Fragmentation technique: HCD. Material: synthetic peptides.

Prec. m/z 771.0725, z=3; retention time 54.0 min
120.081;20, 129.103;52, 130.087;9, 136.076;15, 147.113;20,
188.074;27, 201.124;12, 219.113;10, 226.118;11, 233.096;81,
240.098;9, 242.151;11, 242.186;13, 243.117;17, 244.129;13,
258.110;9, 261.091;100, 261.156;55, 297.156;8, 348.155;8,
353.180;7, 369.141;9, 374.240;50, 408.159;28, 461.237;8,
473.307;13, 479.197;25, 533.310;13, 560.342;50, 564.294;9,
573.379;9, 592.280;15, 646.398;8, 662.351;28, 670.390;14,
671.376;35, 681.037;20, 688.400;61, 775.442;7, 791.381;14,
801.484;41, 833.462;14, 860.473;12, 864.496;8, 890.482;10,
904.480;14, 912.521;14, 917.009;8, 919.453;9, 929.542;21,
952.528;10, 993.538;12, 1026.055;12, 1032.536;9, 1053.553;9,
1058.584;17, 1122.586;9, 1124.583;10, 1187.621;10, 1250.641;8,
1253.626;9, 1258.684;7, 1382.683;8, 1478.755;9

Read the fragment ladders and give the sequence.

With a charge of 3+, the precursor at m/z 771.0725 amounts to 2310.196 Da as a neutral molecule.

The y series goes from the C-terminus, and its starting value is water plus a proton (19.018):
y1 147.113: +128.095 = K
y2 261.156: +114.043 = N
y3 374.240: +113.084 = L/I
y4 473.307: +99.067 = V
y5 560.342: +87.035 = S
y6 688.400: +128.058 = Q
y7 801.484: +113.084 = L/I
y8 929.542: +128.058 = Q
y9 1058.584: +129.042 = E
y10 1187.621: +129.037 = E
y 1478.755: +291.134 = a gap that may be Q + Y (this step gives no order)
Subtracting the last y ion from MH+: 832.45 = an unassigned stretch

b ions: N-terminus first, starting mass one proton (1.007):
b2 261.091: +260.084 = a gap that may be E + M (this step gives no order)
b3 408.159: +147.068 = F
b4 479.197: +71.038 = A
b5 592.280: +113.083 = L/I
b7 833.462: +241.182 = a gap that may be K + L/I (this step gives no order)
b8 890.482: +57.020 = G
b9 1053.553: +163.071 = Y
b10 1124.583: +71.030 = A
b11 1253.626: +129.043 = E

That gives [260.084]FAL[241.182]GYAEEQLQSVLNK; these steps do not settle the rest. Leu and Ile weigh the same, so both are written L.

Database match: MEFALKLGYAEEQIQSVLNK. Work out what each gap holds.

260.084 = ME (calculated 260.083)
241.182 = KL (calculated 241.179)
The whole peptide comes to 2310.193 Da, against 2310.196 measured.

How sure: 99%
Fragment annotation: 120.08 (immonium F); 129.10 (y1-H2O); 130.09 (y1-NH3); 136.08 (immonium Y); 147.11 (y1); 219.11 (internal-FA); 233.10 (a2); 240.10 (internal-EQ-H2O); 242.15 (internal-QI); 242.19 (internal-LK); 244.13 (y2-NH3); 258.11 (internal-EQ); 261.09 (b2); 261.16 (y2); 348.16 (internal-EFA); 374.24 (y3); 408.16 (b3); 461.24 (internal-EFAL); 473.31 (y4); 479.20 (b4); 560.34 (y5); 592.28 (b5); 670.39 (y6-H2O); 671.38 (y6-NH3); 688.40 (y6); 801.48 (y7); 833.46 (b7); 860.47 (y15²⁺); 890.48 (b8); 912.52 (y8-NH3); 917.01 (y16²⁺); 929.54 (y8); 952.53 (y17²⁺); 1026.06 (y18²⁺); 1053.55 (b9); 1058.58 (y9); 1124.58 (b10); 1187.62 (y10); 1253.63 (b11); 1478.76 (y13)